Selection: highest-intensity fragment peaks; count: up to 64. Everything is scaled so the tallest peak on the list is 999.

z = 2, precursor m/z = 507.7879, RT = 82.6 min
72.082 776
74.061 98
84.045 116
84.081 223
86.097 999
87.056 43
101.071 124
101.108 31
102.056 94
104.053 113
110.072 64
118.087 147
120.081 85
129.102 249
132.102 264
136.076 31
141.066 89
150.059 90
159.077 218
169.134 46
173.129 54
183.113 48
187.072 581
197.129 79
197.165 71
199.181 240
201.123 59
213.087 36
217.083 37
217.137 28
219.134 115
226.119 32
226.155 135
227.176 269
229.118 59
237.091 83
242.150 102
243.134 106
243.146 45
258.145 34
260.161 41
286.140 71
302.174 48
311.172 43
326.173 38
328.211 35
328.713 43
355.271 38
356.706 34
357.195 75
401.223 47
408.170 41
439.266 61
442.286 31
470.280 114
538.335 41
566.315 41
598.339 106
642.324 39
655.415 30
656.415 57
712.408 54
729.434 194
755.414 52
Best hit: GEVPKMIQL (0.99)
Chemical formula: C45H79N11O13S
Error: +3.2 ppm
Intensity explained: 66%
Cleavages seen: 5 of 8
Organism: Homo sapiens
Order not fixed by the main ion series: G1-E2, P4-M6
Ions assigned: 86.097 = Imm-L/I, 72.082 = Imm-V, 187.072 = b2, 132.102 = y1, 84.081 = Imm-K-NH3, 159.077 = a2, 729.434 = y6, 226.155 = int(PK), 101.071 = Imm-Q, 84.045 = Imm-E-H2O, 470.280 = int(PKMI), 104.053 = Imm-M, 243.134 = y2-NH3, 598.339 = int(PKMIQ), 242.150 = y2-H2O, 102.056 = Imm-E, 197.129 = int(VP), 357.195 = int(PKM), 286.140 = b3, 229.118 = int(EV), 201.123 = int(EV-CO), 712.408 = y6-NH3, 755.414 = b7, 169.134 = int(VP-CO), 260.161 = y2, 642.324 = b6, 326.173 = int(EVP), 258.145 = a3, 356.706 = y6-NH3 2+, 101.108 = Imm-K

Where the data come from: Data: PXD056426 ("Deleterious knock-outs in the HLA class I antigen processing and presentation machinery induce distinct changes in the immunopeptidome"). The analysed material came from Homo sapiens. Recorded for this sample: strain: HAP1; material: cultured cells; extract: HLA class I immunopeptides (W6/32 immunoprecipitation). No protease was added before measurement. Instrument: Q Exactive HF; fragmentation: HCD.